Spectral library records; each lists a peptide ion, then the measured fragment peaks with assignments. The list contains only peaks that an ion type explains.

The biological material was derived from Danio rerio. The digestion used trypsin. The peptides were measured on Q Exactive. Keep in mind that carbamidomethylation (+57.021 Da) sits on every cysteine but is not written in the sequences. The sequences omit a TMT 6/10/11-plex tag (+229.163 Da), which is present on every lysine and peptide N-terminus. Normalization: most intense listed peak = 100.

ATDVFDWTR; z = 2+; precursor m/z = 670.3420
  120.081  17 = imm. F
  158.093  12 = y1-NH3
  159.092  45 = imm. W
  175.119  46 = y1
  230.170  100 = intact tag
  259.141  12 = y2-NH3
  462.247  51 = y3
  517.283  48 = b3
  616.351  17 = b4
  823.408  16 = y6
  878.449  43 = b6
Match confidence: 0.98